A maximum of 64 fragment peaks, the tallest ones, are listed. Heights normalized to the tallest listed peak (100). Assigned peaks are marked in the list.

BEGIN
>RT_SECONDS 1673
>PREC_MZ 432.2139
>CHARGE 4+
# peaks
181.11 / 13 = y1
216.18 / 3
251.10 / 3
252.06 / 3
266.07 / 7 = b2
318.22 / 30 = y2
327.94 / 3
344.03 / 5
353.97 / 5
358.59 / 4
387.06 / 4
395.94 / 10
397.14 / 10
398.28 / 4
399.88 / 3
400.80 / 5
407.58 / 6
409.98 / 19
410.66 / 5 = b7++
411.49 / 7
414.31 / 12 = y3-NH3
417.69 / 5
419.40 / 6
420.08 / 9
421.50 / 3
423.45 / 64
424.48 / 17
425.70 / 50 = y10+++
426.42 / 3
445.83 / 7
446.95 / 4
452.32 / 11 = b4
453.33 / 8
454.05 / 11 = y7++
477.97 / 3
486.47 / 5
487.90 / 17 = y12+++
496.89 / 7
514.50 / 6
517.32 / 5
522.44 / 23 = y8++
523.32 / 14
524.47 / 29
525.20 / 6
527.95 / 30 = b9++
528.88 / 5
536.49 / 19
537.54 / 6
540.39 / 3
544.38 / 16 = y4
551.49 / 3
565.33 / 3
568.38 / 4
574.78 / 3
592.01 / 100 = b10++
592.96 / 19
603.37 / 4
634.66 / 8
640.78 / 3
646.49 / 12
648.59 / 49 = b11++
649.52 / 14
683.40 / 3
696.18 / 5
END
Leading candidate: HQADAC(cam)HAYQIIHR(+6)
Reliability: 99%
Modifications: carbamidomethylation on C6 and a heavy SILAC label on R14 | Molecular formula: C67[13C]6H110N26O21S | Monoisotopic mass: 1724.8261 Da | Share of listed intensity explained: 48% | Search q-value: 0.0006 | Neutral mass: 1724.826 Da | Order not shown by the fragments: H1-Q2, A3-D4, A5-C6, A8-Y9

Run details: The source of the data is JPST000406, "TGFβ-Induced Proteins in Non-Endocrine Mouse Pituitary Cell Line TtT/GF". Organism(s): Mus musculus. Recorded for this sample: strain: TtT/GF; material: cultured cells; silac mix: vehicle (light) and SB431542 TGFβ receptor I inhibitor (heavy); fraction: fraction 23. Peptides were generated by digestion with trypsin. Tandem mass spectra were obtained on LTQ Orbitrap. Low-resolution MS/MS; allow 0.5 m/z on fragment masses.